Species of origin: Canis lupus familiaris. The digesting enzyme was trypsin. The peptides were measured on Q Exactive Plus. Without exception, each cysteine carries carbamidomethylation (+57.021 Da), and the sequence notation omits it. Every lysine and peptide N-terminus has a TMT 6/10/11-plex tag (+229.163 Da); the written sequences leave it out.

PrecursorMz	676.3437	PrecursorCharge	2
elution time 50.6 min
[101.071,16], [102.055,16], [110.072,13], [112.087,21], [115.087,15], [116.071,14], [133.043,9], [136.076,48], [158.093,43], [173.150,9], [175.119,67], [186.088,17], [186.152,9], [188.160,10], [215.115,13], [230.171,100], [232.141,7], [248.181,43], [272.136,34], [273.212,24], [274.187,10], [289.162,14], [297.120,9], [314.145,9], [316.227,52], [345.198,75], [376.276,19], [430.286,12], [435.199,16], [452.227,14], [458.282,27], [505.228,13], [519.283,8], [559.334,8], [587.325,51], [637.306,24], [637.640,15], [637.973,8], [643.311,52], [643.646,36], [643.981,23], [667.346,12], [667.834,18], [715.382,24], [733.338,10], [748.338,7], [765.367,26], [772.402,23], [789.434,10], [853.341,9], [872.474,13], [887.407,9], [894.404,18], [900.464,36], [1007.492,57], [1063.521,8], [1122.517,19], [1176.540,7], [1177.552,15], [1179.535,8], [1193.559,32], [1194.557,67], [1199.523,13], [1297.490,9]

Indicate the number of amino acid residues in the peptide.
Number of residues: 10.

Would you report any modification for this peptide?
None to report.

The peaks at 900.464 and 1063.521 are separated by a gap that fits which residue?
A gap of 163.057 fits tyrosine (Y), residue mass 163.063.

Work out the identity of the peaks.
{"101.071": "imm(Q)", "102.055": "imm(E)", "112.087": "imm(R-NH3)", "136.076": "imm(Y)", "158.093": "y1-NH3", "175.119": "y1", "186.088": "internal QG", "215.115": "y2-NH3", "230.171": "whole tag", "232.141": "y2", "272.136": "y3-NH3", "289.162": "y3", "314.145": "internal QGQ", "345.198": "b1", "430.286": "a2", "435.199": "y4-NH3", "452.227": "y4", "458.282": "b2", "559.334": "a3", "587.325": "b3", "637.306": "y6", "667.834": "precursor-NH3^2", "715.382": "b4", "748.338": "y7-NH3", "765.367": "y7", "772.402": "b5", "872.474": "a6", "894.404": "y8", "900.464": "b6", "1007.492": "y9", "1063.521": "b7"}

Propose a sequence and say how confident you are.
- DLEQGQYGGR: confident, 99%

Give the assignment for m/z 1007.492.
m/z 1007.492 represents y9, namely the last 9 residues (LEQGQYGGR), charge 1+.

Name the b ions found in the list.
b1, b2, b3, b4, b5, b6 and b7.

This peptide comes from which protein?
Secretogranin-1 (SHLD1, A0A8C0QEE4), residues 475 to 484 (not unique: other genes encoding it, 1).